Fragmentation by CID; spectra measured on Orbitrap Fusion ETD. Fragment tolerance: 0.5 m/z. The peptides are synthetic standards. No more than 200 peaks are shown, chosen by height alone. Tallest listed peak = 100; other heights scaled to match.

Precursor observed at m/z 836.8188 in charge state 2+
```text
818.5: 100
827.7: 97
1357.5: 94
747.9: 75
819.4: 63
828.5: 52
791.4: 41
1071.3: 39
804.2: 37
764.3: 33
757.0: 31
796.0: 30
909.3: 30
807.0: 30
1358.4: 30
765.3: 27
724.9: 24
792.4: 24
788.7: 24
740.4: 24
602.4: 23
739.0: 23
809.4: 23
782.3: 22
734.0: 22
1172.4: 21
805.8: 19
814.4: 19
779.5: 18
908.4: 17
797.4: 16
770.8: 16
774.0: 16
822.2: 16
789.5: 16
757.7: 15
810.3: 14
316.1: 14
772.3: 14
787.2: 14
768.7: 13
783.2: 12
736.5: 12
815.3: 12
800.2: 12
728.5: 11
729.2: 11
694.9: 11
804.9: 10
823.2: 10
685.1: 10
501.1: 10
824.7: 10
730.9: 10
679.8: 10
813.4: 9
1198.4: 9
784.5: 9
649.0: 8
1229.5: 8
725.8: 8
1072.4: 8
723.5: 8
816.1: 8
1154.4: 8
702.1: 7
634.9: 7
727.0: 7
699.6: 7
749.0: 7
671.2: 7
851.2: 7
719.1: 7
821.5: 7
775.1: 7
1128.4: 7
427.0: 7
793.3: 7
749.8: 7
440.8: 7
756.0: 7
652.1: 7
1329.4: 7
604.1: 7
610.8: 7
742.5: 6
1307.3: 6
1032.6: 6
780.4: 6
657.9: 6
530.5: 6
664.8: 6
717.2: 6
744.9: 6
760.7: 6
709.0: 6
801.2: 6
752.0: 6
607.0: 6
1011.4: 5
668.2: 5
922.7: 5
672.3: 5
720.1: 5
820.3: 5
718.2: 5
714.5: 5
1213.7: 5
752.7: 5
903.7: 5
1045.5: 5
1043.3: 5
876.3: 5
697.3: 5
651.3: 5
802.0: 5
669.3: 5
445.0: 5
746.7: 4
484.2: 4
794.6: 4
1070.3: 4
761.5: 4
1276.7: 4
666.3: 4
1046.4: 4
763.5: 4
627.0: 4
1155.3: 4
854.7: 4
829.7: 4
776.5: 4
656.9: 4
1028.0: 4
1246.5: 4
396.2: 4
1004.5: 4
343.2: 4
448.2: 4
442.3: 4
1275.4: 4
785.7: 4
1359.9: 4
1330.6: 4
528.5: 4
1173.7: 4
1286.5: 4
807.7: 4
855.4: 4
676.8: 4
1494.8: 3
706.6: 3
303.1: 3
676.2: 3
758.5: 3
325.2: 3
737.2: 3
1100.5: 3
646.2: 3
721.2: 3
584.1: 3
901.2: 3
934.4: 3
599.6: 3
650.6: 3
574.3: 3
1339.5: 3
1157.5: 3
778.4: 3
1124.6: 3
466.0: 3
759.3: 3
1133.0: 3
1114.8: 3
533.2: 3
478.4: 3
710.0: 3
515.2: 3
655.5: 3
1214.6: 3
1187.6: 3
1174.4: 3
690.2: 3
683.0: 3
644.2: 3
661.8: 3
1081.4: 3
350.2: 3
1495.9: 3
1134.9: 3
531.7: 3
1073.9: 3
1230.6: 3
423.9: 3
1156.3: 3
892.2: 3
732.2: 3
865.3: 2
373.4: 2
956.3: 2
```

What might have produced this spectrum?
ASC[Carbamidomethyl]RC[Carbamidomethyl]ESGYTGQHC[Carbamidomethyl]
Reliability: 0.99

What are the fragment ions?
- y2, 316.1
- y4, 501.1
- b13 2+, 747.9
- y12 2+, 757.7
- b6, 764.3
- y6, 765.3
- y7, 822.2
- y7 13C, 823.2
- precursor-H2O 2+, 827.7
- b7, 851.2
- b8, 908.4
- y8, 909.3
- b9, 1071.3
- b9 13C, 1072.4
- b10-H2O, 1154.4
- b10-H2O 13C, 1155.3
- b10, 1172.4
- y10, 1198.4
- b11, 1229.5
- b11 13C, 1230.6
- b12-H2O, 1339.5
- b12, 1357.5
- b12 13C, 1358.4

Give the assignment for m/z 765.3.
The ion y6 gives the peak at m/z 765.3; it corresponds to the last 6 residues (YTGQHC), charge 1+.

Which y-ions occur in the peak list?
y2, y4, y6, y7, y8, y10 and y12.